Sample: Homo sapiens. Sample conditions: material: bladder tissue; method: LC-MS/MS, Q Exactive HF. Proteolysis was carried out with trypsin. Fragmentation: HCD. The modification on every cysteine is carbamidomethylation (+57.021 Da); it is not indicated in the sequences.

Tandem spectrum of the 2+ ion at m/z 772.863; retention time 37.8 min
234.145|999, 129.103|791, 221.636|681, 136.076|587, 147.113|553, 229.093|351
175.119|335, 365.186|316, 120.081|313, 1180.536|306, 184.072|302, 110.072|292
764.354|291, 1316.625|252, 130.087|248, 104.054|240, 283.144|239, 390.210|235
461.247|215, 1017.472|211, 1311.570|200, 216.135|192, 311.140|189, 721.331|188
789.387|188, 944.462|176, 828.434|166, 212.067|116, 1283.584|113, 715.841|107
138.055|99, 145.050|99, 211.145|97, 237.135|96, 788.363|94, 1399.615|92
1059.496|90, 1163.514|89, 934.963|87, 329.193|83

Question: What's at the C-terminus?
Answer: K (lysine).

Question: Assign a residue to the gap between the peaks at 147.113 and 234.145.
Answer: The interval measures 87.032 and matches serine (S), residue mass 87.032.

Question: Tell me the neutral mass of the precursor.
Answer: From (m/z − 1.00728) × 2 we get 1543.711 Da.

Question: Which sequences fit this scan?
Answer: NNGSLDRPYYMSK
Probability: 99%

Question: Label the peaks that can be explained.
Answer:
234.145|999 y2, 129.103|791 y1-H2O, 221.636|681 unassigned, 136.076|587 imm. Y, 147.113|553 y1, 229.093|351 b2
175.119|335 unassigned, 365.186|316 y3, 120.081|313 unassigned, 1180.536|306 b10, 184.072|302 unassigned, 110.072|292 unassigned
764.354|291 parent-NH3++, 1316.625|252 y11, 130.087|248 y1-NH3, 104.054|240 imm. M, 283.144|239 unassigned, 390.210|235 unassigned
461.247|215 unassigned, 1017.472|211 b9, 1311.570|200 b11, 216.135|192 y2-H2O, 311.140|189 unassigned, 721.331|188 unassigned
789.387|188 unassigned, 944.462|176 y7, 828.434|166 unassigned, 212.067|116 b2-NH3, 1283.584|113 a11, 715.841|107 y12++
138.055|99 unassigned, 145.050|99 unassigned, 211.145|97 unassigned, 237.135|96 unassigned, 788.363|94 y6, 1399.615|92 unassigned
1059.496|90 y8, 1163.514|89 b10-NH3, 934.963|87 unassigned, 329.193|83 unassigned

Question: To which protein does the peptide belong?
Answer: Choline transporter-like protein 4 (SLC44A4, Q53GD3), residues 677 to 689.

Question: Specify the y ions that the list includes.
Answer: y1, y2, y3, y6, y7, y8, y11 and y12.